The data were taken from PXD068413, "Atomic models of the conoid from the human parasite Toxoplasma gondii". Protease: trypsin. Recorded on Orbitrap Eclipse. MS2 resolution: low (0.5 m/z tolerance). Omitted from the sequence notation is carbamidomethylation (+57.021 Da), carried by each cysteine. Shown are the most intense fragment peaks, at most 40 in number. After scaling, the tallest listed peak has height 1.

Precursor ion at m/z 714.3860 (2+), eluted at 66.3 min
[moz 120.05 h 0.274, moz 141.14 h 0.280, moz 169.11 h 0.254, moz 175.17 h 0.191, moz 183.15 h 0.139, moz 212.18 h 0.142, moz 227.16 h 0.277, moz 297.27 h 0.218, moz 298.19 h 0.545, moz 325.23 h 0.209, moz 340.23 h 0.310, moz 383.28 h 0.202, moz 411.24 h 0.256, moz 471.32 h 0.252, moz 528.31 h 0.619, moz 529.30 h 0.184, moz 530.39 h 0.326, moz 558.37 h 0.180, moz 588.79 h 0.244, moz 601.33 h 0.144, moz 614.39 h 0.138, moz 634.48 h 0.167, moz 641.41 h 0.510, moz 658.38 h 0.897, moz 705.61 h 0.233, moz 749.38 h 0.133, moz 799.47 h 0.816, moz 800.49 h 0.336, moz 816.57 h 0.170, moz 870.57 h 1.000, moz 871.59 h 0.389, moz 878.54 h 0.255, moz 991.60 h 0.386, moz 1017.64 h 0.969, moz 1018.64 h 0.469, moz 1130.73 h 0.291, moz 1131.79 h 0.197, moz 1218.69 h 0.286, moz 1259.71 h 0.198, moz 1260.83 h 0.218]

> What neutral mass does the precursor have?
With 1.00728 as the proton mass, (m/z − 1.00728) × 2 = 1426.757 Da.

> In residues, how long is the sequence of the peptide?
Its length is 14 residues.

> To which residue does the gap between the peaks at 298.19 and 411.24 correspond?
The difference is 113.05, which corresponds to leucine or isoleucine (L/I), residue mass 113.08.

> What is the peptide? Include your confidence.
1. APELFASALGPAQR (prob. 99%)

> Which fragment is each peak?
870.57 y9 | 1017.64 y10 | 799.47 y8 | 528.31 y5 | 298.19 b3 | 641.41 y6 | 1018.64 y10 isotope | 871.59 y9 isotope | 800.49 y8 isotope | 530.39 a5 | 1130.73 y11 | 141.14 a2 | 120.05 imm(F) | 411.24 b4 | 169.11 b2 | 471.32 y4 | 705.61 parent-H2O 2+ | 383.28 a4 | 1259.71 y12 | 1131.79 y11 isotope | 175.17 y1 | 529.30 y5 isotope | 558.37 b5 | 601.33 a6

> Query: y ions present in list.
y1, y4, y5, y6, y8, y9, y10, y11 and y12.